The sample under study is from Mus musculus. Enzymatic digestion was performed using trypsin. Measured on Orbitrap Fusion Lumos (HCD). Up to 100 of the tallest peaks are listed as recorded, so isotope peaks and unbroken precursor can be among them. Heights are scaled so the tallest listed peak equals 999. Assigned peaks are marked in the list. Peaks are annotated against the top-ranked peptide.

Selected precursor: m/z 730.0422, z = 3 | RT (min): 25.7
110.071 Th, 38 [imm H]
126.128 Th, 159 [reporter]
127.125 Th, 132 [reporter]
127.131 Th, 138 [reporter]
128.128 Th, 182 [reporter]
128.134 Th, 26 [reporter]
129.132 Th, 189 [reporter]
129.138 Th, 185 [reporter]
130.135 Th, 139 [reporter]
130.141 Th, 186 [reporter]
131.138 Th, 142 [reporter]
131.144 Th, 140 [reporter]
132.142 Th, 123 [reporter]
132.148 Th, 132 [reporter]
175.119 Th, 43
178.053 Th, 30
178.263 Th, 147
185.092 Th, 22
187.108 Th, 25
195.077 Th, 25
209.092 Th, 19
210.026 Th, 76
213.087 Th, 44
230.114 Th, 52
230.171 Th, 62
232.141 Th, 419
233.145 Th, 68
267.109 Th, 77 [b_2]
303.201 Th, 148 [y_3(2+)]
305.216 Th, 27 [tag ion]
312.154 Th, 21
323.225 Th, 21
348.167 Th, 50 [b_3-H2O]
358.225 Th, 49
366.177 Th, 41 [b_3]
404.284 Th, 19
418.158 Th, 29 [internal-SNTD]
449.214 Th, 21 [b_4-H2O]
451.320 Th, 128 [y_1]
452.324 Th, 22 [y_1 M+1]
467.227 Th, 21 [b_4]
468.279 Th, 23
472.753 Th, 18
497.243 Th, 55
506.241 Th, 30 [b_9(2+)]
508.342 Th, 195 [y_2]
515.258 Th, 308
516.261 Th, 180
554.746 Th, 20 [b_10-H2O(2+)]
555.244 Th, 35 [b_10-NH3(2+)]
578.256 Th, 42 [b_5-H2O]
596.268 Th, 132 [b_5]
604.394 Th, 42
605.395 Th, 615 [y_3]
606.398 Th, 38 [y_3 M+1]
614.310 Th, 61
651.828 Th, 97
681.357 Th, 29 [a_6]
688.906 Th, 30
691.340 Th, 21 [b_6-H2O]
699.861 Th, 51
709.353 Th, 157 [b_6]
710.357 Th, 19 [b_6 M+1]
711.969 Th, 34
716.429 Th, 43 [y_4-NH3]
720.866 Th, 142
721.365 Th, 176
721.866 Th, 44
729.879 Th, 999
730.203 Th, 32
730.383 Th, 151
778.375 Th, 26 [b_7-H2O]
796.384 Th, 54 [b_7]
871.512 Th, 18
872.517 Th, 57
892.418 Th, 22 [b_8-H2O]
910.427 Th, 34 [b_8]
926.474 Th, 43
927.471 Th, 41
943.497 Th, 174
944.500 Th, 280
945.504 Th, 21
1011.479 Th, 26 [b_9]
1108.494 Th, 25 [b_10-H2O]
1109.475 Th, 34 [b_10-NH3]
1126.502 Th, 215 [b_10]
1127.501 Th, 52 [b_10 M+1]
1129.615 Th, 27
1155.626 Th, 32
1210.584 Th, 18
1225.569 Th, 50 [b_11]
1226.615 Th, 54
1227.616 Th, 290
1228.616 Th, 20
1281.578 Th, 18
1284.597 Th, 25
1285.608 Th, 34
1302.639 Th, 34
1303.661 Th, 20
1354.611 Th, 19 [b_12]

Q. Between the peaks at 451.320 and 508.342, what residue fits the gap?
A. The separation is 57.022, consistent with glycine (G) at residue mass 57.021.

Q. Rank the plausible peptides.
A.
1. HEVTEISNTDVETQPGK[TMTpro]: near certain, 99%